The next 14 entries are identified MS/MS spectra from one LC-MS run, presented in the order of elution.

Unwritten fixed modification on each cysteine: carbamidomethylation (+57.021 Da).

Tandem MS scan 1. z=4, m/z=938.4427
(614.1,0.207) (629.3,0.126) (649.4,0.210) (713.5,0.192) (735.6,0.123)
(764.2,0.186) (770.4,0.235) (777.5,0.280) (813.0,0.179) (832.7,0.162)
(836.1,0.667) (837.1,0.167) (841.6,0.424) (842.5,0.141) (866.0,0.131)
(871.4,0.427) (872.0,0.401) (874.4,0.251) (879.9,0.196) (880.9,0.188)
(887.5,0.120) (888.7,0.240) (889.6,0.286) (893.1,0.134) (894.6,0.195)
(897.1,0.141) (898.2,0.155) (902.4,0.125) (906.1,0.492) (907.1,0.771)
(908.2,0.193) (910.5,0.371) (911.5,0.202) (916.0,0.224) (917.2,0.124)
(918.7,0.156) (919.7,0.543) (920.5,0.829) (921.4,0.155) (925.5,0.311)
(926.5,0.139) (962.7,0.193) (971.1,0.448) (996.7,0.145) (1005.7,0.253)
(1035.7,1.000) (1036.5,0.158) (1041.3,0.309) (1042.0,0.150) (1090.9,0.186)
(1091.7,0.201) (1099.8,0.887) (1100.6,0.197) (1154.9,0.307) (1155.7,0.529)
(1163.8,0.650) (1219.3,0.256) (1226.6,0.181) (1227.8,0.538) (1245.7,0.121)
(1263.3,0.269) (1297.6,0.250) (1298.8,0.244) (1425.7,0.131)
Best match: DTGAQRPAQTEAAQQQEQAAGAEEAGPKQPEAGSSAGK (90%)
Modified residues: none; Formula: C151H244N50O62; Bond coverage: 12 of 37; Taxon: Chlamydomonas reinhardtii; Measured neutral mass: 3749.742 Da
Identified fragments: 836.1 -> y18++; 871.4 -> y19++; 907.1 -> y20++; 971.1 -> y21++; 1035.7 -> y22++; 1099.8 -> y23++; 1163.8 -> y24++; 1227.8 -> y25++; 1263.3 -> y26++; 629.3 -> b6+; 925.5 -> b9+; 1155.7 -> b11+; 1226.6 -> b12+; 614.1 -> b12++; 1297.6 -> b13+; 649.4 -> b13++; 1425.7 -> b14+; 713.5 -> b14++; 777.5 -> b15++; 841.6 -> b16++; 906.1 -> b17++; 1005.7 -> b19++; 1041.3 -> b20++; 996.7 -> b19-H2O++; 926.5 -> b9+ isotope

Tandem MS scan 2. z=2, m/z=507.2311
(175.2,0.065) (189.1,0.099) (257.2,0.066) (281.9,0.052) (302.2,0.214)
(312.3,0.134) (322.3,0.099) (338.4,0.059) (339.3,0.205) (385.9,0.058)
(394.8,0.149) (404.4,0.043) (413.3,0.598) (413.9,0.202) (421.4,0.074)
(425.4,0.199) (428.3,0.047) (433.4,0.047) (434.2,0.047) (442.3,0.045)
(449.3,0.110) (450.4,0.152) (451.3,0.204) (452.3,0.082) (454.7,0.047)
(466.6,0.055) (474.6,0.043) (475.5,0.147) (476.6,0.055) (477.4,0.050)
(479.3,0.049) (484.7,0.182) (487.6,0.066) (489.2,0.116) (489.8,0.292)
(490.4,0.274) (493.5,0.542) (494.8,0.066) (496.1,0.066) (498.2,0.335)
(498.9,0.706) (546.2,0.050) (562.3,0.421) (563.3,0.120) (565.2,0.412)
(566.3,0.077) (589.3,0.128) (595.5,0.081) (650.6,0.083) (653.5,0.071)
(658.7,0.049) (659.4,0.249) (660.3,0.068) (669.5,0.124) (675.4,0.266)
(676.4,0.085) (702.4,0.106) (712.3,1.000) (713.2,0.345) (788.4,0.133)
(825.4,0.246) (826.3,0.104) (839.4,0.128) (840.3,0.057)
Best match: GMIFNEM(ox)R (99%)
Modified residues: oxidation on M7; Formula: C42H68N12O13S2; Bond coverage: 6 of 7; Measured neutral mass: 1012.448 Da
Identified fragments: 175.2 -> y1+; 322.3 -> y2+; 451.3 -> y3+; 565.2 -> y4+; 712.3 -> y5+; 825.4 -> y6+; 413.3 -> y6++; 189.1 -> b2+; 302.2 -> b3+; 449.3 -> b4+; 839.4 -> b7+; 434.2 -> y3-NH3+; 546.2 -> b5-NH3+; 675.4 -> b6-NH3+; 498.2 -> precursor-H2O++; 452.3 -> y3+ isotope; 566.3 -> y4+ isotope; 676.4 -> b6-NH3+ isotope; 713.2 -> y5+ isotope; 826.3 -> y6+ isotope; 840.3 -> b7+ isotope

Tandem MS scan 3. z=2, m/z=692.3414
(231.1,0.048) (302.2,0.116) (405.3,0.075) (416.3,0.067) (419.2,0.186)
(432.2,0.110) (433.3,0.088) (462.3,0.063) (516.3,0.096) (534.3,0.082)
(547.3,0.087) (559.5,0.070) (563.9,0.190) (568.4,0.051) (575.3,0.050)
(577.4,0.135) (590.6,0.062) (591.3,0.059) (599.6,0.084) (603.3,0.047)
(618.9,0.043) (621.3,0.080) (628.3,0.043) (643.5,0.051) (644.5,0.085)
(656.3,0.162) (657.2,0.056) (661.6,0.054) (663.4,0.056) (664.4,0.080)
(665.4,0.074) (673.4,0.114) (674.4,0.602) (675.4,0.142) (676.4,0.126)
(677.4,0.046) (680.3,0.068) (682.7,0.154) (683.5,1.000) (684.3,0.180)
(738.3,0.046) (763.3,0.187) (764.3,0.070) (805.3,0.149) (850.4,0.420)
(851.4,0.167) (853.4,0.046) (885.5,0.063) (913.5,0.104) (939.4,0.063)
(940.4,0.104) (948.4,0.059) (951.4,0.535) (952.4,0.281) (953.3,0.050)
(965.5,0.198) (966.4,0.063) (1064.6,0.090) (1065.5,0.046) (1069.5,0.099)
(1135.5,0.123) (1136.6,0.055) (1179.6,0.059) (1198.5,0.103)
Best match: FTALTSSEDGTVR (99%)
Modified residues: none; Formula: C58H94N16O23; Bond coverage: 9 of 12; Taxon: Chlamydomonas reinhardtii; Measured neutral mass: 1382.668 Da
Identified fragments: 432.2 -> y4+; 547.3 -> y5+; 676.4 -> y6+; 763.3 -> y7+; 850.4 -> y8+; 951.4 -> y9+; 1064.6 -> y10+; 1135.5 -> y11+; 568.4 -> y11++; 618.9 -> y12++; 433.3 -> b4+; 534.3 -> b5+; 621.3 -> b6+; 952.4 -> b9+; 231.1 -> b2-H2O+; 302.2 -> b3-H2O+; 516.3 -> b5-H2O+; 603.3 -> b6-H2O+; 405.3 -> a4+; 680.3 -> a7+; 683.5 -> precursor-H2O++; 677.4 -> y6+ isotope; 764.3 -> y7+ isotope; 851.4 -> y8+ isotope; 953.3 -> b9+ isotope; 1065.5 -> y10+ isotope; 1136.6 -> y11+ isotope

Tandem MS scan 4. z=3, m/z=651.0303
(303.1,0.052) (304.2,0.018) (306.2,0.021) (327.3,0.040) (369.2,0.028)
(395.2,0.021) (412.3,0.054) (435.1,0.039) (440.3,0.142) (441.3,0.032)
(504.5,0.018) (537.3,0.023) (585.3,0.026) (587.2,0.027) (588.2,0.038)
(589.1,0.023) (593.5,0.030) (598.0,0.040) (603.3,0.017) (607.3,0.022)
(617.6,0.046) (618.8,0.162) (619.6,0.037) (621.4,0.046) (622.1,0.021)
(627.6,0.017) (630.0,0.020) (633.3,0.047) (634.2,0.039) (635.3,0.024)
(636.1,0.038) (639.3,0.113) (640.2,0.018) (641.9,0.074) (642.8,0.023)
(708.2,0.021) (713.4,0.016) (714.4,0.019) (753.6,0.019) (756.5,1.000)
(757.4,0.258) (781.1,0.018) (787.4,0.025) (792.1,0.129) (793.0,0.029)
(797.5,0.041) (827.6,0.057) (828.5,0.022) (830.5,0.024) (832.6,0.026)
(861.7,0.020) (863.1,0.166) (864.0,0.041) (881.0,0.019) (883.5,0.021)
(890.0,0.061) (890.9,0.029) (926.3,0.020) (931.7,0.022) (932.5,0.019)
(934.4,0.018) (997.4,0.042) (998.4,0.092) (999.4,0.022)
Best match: LLAAAPPPPAAAATAAGHSPAK (90%)
Modified residues: none; Formula: C88H143N25O25; Bond coverage: 5 of 21; Taxon: Chlamydomonas reinhardtii; Measured neutral mass: 1950.069 Da
Identified fragments: 756.5 -> y17++; 792.1 -> y18++; 827.6 -> y19++; 863.1 -> y20++; 369.2 -> b4+; 440.3 -> b5+; 537.3 -> b6+; 441.3 -> b5+ isotope

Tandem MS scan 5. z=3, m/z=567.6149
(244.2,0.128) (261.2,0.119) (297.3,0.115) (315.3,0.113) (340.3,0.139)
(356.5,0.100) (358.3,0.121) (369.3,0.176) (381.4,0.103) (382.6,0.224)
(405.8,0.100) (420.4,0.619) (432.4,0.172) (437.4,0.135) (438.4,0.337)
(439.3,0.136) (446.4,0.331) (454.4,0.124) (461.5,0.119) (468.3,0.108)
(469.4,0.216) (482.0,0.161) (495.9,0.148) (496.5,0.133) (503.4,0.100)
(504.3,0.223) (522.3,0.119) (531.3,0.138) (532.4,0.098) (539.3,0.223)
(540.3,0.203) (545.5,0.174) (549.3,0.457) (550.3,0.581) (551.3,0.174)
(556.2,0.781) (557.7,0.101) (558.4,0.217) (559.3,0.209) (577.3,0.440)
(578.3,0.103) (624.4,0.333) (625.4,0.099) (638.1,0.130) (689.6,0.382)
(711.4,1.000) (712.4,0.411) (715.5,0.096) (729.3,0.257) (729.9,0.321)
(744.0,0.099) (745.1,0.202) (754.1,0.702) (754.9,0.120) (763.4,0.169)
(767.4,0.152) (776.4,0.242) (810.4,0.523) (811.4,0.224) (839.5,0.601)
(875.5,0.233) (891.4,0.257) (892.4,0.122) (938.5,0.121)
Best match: GHEGPVWQVSWGHPK (99%)
Modified residues: none; Formula: C79H109N23O20; Bond coverage: 10 of 14; Taxon: Chlamydomonas reinhardtii; Measured neutral mass: 1699.823 Da
Identified fragments: 244.2 -> y2+; 381.4 -> y3+; 438.4 -> y4+; 624.4 -> y5+; 711.4 -> y6+; 810.4 -> y7+; 405.8 -> y7++; 938.5 -> y8+; 689.6 -> y12++; 754.1 -> y13++; 577.3 -> b6+; 763.4 -> b7+; 891.4 -> b8+; 446.4 -> b8++; 495.9 -> b9++; 539.3 -> b10++; 439.3 -> y4+ isotope; 578.3 -> b6+ isotope; 625.4 -> y5+ isotope; 712.4 -> y6+ isotope; 811.4 -> y7+ isotope; 892.4 -> b8+ isotope

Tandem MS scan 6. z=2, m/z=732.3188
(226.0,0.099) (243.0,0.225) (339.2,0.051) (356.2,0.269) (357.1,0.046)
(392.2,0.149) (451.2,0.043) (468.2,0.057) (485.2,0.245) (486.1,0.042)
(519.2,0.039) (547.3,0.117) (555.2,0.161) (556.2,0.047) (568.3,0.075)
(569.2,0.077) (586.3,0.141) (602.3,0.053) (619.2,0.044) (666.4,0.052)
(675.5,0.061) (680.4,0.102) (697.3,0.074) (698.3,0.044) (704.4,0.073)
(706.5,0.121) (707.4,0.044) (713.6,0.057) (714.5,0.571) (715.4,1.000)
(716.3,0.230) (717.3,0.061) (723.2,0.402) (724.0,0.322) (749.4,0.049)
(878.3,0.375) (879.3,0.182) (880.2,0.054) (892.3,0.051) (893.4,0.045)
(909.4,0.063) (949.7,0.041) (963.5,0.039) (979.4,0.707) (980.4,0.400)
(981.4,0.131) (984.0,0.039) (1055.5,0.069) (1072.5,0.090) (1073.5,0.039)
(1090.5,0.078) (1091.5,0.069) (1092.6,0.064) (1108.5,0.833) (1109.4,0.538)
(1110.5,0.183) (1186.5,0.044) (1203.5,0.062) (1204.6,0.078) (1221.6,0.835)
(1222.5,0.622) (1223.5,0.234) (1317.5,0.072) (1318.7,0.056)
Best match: NQLETYCYNMK (99%)
Modified residues: only the fixed ones; Formula: C62H94N16O21S2; Bond coverage: 10 of 10; Measured neutral mass: 1462.623 Da
Identified fragments: 392.2 -> y3+; 555.2 -> y4+; 715.4 -> y5+; 878.3 -> y6+; 979.4 -> y7+; 1108.5 -> y8+; 1221.6 -> y9+; 675.5 -> y10++; 243.0 -> b2+; 356.2 -> b3+; 485.2 -> b4+; 586.3 -> b5+; 749.4 -> b6+; 909.4 -> b7+; 1072.5 -> b8+; 1186.5 -> b9+; 1317.5 -> b10+; 697.3 -> y5-H2O+; 1090.5 -> y8-H2O+; 1203.5 -> y9-H2O+; 1204.6 -> y9-NH3+; 226.0 -> b2-NH3+; 339.2 -> b3-NH3+; 468.2 -> b4-NH3+; 568.3 -> b5-H2O+; 569.2 -> b5-NH3+; 892.3 -> b7-NH3+; 1055.5 -> b8-NH3+; 723.2 -> precursor-H2O++; 357.1 -> b3+ isotope; 486.1 -> b4+ isotope; 556.2 -> y4+ isotope; 716.3 -> y5+ isotope; 879.3 -> y6+ isotope; 980.4 -> y7+ isotope; 1073.5 -> b8+ isotope; 1109.4 -> y8+ isotope; 1222.5 -> y9+ isotope; 1318.7 -> b10+ isotope

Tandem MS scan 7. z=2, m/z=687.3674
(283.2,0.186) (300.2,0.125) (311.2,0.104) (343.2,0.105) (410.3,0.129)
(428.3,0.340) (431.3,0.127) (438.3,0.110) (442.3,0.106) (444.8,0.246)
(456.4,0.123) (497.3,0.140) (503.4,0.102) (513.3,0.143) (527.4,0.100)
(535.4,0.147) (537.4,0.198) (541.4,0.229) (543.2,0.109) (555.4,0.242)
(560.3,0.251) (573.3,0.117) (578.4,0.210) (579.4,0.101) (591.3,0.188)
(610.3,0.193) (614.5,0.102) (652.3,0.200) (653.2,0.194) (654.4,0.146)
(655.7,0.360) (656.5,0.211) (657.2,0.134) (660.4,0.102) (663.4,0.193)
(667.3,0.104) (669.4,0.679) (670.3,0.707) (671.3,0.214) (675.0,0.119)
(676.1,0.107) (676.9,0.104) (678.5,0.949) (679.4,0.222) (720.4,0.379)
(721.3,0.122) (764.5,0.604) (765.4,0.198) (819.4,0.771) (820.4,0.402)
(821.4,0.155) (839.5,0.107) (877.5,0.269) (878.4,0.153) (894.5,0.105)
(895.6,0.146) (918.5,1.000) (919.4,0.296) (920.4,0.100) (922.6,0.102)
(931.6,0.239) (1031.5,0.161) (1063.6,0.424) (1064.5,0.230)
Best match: IGATLVVEDEATR (90%)
Modified residues: none; Formula: C58H100N16O22; Bond coverage: 5 of 12; Taxon: Chlamydomonas reinhardtii; Measured neutral mass: 1372.720 Da
Identified fragments: 591.3 -> y5+; 720.4 -> y6+; 819.4 -> y7+; 410.3 -> y7++; 918.5 -> y8+; 1031.5 -> y9+; 343.2 -> b4+; 456.4 -> b5+; 555.4 -> b6+; 573.3 -> y5-H2O+; 438.3 -> b5-H2O+; 537.4 -> b6-H2O+; 428.3 -> a5+; 678.5 -> precursor-H2O++; 721.3 -> y6+ isotope; 820.4 -> y7+ isotope; 919.4 -> y8+ isotope

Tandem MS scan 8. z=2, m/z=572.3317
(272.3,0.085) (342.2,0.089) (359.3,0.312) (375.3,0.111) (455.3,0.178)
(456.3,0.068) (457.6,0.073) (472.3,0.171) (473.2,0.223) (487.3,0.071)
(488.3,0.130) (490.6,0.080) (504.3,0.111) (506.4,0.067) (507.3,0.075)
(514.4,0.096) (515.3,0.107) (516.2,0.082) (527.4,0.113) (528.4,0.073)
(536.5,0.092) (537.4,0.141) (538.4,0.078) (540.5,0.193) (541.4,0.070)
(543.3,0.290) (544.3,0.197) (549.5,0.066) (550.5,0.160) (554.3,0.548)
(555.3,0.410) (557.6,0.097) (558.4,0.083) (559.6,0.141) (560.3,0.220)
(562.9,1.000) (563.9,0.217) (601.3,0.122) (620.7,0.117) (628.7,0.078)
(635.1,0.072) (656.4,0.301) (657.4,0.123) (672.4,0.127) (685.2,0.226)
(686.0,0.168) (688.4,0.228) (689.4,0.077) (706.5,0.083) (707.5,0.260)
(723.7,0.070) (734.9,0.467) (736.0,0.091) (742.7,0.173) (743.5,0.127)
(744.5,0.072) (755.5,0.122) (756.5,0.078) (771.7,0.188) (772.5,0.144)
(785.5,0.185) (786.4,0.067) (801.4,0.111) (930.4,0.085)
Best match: LGAM(ox)VLALSPR (99%)
Modified residues: oxidation on M4; Formula: C50H90N14O14S; Bond coverage: 6 of 10; Taxon: Chlamydomonas reinhardtii; Measured neutral mass: 1142.649 Da
Identified fragments: 359.3 -> y3+; 472.3 -> y4+; 543.3 -> y5+; 656.4 -> y6+; 755.5 -> y7+; 487.3 -> y9++; 488.3 -> b5+; 601.3 -> b6+; 672.4 -> b7+; 785.5 -> b8+; 342.2 -> y3-NH3+; 455.3 -> y4-NH3+; 272.3 -> y2+ or y5++; 562.9 -> precursor-H2O++; 456.3 -> y4-NH3+ isotope; 657.4 -> y6+ isotope; 756.5 -> y7+ isotope; 786.4 -> b8+ isotope

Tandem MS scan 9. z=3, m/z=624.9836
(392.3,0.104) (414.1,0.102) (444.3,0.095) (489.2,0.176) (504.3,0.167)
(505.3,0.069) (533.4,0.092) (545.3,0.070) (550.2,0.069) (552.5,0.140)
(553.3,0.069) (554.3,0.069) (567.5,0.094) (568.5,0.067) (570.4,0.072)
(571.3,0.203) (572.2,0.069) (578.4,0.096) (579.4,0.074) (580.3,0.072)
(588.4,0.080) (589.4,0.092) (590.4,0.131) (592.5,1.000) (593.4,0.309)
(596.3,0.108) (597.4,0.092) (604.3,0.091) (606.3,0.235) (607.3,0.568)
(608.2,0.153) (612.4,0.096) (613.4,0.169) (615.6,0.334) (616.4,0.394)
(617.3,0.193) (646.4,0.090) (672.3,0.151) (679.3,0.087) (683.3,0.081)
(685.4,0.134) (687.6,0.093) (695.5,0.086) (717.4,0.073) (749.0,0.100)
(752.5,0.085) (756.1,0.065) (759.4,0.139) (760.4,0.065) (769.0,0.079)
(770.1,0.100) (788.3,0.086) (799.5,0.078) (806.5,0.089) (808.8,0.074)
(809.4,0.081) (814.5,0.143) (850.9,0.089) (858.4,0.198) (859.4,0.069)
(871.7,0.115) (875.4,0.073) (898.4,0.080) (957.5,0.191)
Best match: VQVDQLSGASGDVLNNTR (90%)
Modified residues: none; Formula: C76H129N25O30; Bond coverage: 4 of 17; Taxon: Chlamydomonas reinhardtii; Measured neutral mass: 1871.929 Da
Identified fragments: 504.3 -> y4+; 552.5 -> y11++; 683.3 -> b6+; 898.4 -> b9+; 685.4 -> b14++; 752.5 -> b7-H2O+; 809.4 -> b8-H2O+; 505.3 -> y4+ isotope

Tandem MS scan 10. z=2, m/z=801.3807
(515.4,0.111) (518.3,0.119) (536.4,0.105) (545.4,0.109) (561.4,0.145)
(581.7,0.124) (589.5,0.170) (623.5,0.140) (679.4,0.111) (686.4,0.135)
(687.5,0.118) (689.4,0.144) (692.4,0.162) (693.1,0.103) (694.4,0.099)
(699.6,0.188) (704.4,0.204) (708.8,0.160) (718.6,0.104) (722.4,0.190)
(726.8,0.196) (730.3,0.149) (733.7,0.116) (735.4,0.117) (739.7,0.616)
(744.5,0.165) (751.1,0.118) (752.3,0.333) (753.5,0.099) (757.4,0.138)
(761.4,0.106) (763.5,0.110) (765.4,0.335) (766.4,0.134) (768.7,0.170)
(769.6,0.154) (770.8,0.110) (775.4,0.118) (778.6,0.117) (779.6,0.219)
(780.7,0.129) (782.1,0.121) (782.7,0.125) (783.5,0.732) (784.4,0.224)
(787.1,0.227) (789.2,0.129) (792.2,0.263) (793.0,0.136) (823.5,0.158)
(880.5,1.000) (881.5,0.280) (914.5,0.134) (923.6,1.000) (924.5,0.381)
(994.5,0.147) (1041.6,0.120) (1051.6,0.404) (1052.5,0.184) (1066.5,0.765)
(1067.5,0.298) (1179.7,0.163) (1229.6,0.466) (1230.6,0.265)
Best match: VSSVYWGAEM(ox)SLEK (99%)
Modified residues: oxidation on M10; Formula: C71H108N16O24S; Bond coverage: 6 of 13; Measured neutral mass: 1600.747 Da
Identified fragments: 623.5 -> y5+; 752.3 -> y6+; 823.5 -> y7+; 880.5 -> y8+; 1066.5 -> y9+; 1229.6 -> y10+; 536.4 -> b5+; 722.4 -> b6+; 518.3 -> b5-H2O+; 704.4 -> b6-H2O+; 761.4 -> b7-H2O+; 694.4 -> a6+; 753.5 -> y6+ isotope; 881.5 -> y8+ isotope; 1067.5 -> y9+ isotope; 1230.6 -> y10+ isotope

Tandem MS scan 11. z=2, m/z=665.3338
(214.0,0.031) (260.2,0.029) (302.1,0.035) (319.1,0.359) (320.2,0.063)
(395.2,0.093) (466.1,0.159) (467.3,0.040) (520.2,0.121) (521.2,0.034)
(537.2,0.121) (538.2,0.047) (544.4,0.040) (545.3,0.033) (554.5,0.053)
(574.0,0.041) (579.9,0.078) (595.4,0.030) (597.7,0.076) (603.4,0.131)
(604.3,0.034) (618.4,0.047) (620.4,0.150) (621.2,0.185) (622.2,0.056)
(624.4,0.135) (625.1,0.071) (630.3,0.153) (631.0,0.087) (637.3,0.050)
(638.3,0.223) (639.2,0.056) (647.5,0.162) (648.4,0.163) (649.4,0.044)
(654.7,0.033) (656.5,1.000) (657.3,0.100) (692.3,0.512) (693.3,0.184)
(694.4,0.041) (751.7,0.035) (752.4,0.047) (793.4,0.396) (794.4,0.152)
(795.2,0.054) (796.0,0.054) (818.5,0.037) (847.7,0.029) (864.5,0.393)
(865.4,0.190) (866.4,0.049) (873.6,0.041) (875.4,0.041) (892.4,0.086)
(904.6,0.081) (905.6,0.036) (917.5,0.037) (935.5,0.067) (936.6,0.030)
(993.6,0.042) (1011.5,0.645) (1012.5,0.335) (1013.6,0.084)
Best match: NGFFATPTVYGR (99%)
Modified residues: none; Formula: C62H88N16O17; Bond coverage: 7 of 11; Measured neutral mass: 1328.653 Da
Identified fragments: 395.2 -> y3+; 595.4 -> y5+; 692.3 -> y6+; 793.4 -> y7+; 864.5 -> y8+; 1011.5 -> y9+; 579.9 -> y10++; 319.1 -> b3+; 466.1 -> b4+; 537.2 -> b5+; 638.3 -> b6+; 935.5 -> b9+; 214.0 -> y2-H2O+; 993.6 -> y9-H2O+; 302.1 -> b3-NH3+; 520.2 -> b5-NH3+; 620.4 -> b6-H2O+; 621.2 -> b6-NH3+; 917.5 -> b9-H2O+; 656.5 -> precursor-H2O++; 467.3 -> b4+ isotope; 521.2 -> b5-NH3+ isotope; 538.2 -> b5+ isotope; 622.2 -> b6-NH3+ isotope; 639.2 -> b6+ isotope; 693.3 -> y6+ isotope; 794.4 -> y7+ isotope; 865.4 -> y8+ isotope; 936.6 -> b9+ isotope; 1012.5 -> y9+ isotope

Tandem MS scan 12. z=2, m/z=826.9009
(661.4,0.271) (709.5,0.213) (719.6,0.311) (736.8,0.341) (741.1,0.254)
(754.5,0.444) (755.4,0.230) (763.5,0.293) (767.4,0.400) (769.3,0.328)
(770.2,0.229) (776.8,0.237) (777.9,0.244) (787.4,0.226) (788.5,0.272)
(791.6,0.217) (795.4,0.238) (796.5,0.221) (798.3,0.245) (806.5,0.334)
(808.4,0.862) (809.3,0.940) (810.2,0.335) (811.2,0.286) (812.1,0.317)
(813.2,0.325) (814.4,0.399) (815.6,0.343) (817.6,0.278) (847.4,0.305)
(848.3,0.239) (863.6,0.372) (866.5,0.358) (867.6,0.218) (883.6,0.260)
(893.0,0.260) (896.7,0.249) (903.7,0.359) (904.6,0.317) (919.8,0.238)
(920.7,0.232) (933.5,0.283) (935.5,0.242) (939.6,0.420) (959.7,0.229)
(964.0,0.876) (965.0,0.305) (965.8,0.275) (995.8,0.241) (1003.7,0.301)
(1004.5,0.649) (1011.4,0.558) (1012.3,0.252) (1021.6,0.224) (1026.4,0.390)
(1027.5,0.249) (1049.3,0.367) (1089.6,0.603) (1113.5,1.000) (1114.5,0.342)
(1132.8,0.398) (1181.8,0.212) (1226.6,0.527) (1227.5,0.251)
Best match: VDLVLSCVDNYEAR (90%)
Modified residues: only the fixed ones; Formula: C70H113N19O25S; Bond coverage: 5 of 13; Taxon: Chlamydomonas reinhardtii; Measured neutral mass: 1651.787 Da
Identified fragments: 767.4 -> y6+; 866.5 -> y7+; 1026.4 -> y8+; 1113.5 -> y9+; 1226.6 -> y10+; 787.4 -> b7+; 867.6 -> y7+ isotope; 1027.5 -> y8+ isotope; 1114.5 -> y9+ isotope; 1227.5 -> y10+ isotope

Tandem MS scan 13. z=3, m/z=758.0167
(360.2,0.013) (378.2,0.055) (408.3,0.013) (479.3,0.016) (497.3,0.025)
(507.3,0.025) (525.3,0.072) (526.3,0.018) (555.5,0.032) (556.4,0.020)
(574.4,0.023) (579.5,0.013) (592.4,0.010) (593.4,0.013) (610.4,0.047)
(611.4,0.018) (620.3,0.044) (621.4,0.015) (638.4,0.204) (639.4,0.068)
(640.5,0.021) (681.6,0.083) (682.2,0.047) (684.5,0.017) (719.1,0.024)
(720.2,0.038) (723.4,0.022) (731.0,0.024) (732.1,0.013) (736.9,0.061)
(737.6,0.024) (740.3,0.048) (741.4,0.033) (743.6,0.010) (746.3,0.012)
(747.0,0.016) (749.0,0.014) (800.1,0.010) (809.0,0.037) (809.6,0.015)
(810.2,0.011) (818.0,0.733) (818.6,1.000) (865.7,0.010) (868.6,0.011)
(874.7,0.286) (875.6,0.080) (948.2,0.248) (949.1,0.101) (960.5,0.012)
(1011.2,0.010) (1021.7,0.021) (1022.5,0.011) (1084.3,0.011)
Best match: DDM(ox)FLPTGTDESDKLAEIMK (90%)
Modified residues: oxidation on M3; Formula: C96H154N22O37S2; Bond coverage: 6 of 19; Taxon: Chlamydomonas reinhardtii; Measured neutral mass: 2271.028 Da
Identified fragments: 719.1 -> y13++; 818.0 -> y15++; 874.7 -> y16++; 948.2 -> y17++; 1021.7 -> y18++; 378.2 -> b3+; 525.3 -> b4+; 638.4 -> b5+; 555.5 -> b10++; 574.4 -> y5-NH3+; 809.0 -> y15-H2O++; 507.3 -> b4-H2O+; 610.4 -> a5+; 681.6 -> y18+++ or y12-H2O++; 526.3 -> b4+ isotope; 639.4 -> b5+ isotope

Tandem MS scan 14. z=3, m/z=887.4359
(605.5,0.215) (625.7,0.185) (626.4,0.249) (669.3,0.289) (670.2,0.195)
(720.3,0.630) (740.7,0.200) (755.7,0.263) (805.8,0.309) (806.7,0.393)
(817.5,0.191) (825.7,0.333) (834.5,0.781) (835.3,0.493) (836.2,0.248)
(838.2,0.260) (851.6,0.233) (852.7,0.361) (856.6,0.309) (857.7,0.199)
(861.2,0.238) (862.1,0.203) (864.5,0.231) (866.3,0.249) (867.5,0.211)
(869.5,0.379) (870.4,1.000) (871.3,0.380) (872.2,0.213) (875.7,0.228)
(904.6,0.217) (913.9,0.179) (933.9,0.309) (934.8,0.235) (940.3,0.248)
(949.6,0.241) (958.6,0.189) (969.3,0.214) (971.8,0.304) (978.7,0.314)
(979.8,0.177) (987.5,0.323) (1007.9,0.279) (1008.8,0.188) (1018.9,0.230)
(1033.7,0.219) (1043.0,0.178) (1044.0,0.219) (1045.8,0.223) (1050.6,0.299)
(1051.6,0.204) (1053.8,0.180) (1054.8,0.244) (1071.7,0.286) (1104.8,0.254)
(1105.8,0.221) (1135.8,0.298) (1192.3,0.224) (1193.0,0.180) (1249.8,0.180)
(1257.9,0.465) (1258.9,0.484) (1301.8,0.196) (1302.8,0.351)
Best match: HPLMEELVNDATFITEDSVQLMK (90%)
Modified residues: none; Formula: C116H186N28O39S2; Bond coverage: 7 of 22; Taxon: Chlamydomonas reinhardtii; Measured neutral mass: 2659.286 Da
Identified fragments: 1050.6 -> y9+; 625.7 -> b11++; 805.8 -> b14++; 978.7 -> b17++; 1071.7 -> b19++; 1135.8 -> b20++; 1192.3 -> b21++; 1257.9 -> b22++; 856.6 -> y15++ or b15++; 949.6 -> y8+ or b8+; 1051.6 -> y9+ isotope

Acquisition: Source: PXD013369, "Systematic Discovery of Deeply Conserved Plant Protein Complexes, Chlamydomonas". Sample from Chlamydomonas reinhardtii. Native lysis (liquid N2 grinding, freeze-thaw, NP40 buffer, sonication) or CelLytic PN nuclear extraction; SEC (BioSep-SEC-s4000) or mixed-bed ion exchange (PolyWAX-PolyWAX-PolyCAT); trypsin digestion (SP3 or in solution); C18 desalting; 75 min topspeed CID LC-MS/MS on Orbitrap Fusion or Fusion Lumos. The digesting enzyme was trypsin. Fragmentation: CID. Fragment tolerance: 0.5 m/z.